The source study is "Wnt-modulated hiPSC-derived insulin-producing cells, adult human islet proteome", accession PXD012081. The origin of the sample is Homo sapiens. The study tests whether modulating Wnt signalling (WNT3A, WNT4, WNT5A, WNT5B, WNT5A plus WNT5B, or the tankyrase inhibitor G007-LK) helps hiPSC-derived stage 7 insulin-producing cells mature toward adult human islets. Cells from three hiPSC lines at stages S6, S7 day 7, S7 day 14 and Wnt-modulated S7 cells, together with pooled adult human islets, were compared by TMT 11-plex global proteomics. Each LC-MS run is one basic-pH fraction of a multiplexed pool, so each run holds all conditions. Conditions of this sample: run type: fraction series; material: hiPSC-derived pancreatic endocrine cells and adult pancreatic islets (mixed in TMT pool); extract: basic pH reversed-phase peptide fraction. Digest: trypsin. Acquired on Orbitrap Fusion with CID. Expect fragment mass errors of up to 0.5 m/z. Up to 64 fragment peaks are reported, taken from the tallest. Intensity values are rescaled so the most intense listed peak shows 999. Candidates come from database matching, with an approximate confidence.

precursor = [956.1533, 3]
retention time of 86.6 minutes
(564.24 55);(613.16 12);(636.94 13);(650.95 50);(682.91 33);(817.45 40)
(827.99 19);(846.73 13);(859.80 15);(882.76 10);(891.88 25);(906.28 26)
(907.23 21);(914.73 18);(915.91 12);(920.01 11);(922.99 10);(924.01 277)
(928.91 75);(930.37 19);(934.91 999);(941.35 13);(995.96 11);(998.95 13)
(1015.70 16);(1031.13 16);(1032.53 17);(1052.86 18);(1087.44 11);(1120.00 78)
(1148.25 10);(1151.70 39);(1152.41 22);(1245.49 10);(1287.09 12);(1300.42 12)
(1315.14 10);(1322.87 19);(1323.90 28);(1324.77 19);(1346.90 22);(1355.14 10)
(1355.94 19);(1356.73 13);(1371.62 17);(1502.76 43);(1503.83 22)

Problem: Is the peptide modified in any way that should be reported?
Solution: Modified: yes (a TMT 6/10/11-plex tag on the N-terminus, oxidation on M1 and a TMT 6/10/11-plex tag on K7).

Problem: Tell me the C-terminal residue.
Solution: The residue is arginine (R).

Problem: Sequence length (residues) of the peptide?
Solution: It contains 19 residues.

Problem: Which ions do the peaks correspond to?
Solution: 564.24 (y4), 1502.76 (y12), 682.91 (b7 2+), 924.01 (b11 2+), 1152.41 (b15 2+), 1503.83 (y12 M+1)

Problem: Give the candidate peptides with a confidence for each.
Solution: [TMT6plex]-M[Oxidation]QQENMK[TMT6plex]PQEQLTLEPYER - 0.95

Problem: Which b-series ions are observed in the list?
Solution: b7, b11 and b15.